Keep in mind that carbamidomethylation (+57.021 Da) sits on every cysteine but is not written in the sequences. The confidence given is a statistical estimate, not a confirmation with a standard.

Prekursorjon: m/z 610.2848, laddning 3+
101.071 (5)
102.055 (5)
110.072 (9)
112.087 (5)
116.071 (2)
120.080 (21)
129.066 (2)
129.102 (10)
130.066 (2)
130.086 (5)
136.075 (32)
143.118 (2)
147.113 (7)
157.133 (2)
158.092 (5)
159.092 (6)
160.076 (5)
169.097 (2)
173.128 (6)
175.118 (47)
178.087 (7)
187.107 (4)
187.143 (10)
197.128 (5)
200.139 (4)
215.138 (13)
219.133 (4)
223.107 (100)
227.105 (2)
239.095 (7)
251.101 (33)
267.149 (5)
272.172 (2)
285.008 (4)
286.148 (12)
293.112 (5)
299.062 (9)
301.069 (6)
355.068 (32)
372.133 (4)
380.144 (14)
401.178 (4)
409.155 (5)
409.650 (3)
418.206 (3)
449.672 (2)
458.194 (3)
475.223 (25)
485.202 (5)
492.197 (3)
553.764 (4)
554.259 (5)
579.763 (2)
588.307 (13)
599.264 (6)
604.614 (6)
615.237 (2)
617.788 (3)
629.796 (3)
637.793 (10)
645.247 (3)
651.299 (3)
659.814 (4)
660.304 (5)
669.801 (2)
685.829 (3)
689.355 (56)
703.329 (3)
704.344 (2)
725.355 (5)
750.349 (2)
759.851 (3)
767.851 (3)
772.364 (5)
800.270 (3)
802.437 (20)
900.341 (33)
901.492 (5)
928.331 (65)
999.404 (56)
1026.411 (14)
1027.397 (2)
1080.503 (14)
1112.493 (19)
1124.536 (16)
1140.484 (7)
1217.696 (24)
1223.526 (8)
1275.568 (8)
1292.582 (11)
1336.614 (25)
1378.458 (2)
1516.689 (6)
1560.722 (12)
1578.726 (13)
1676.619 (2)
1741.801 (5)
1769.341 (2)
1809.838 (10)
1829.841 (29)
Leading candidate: SYELLMVENYYNYK
Estimated confidence: 98%
Chemical formula: C85H121N17O26S | Precursor mass error: -3.5 ppm | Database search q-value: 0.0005 | Order taken from the database: M6-N9, Y10-Y13
Peak labels: 102.055 [immonium E], 129.102 [y1-H2O], 130.086 [y1-NH3], 136.075 [immonium Y], 147.113 [y1], 223.107 [a2], 251.101 [b2], 380.144 [b3], 475.223 [b4-H2O], 588.307 [b5-H2O], 604.614 [precursor-NH3(3+)], 659.814 [y10-H2O(2+)], 660.304 [y10-NH3(2+)], 725.355 [y11(2+)], 750.349 [y5], 1223.526 [y9], 1336.614 [y10], 1560.722 [y12-H2O], 1578.726 [y12], 1741.801 [y13]

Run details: The proteins had been digested by trypsin. The mass spectrometer used for acquisition was Q Exactive. The software merged each recognised isotope cluster into one peak at charge 1.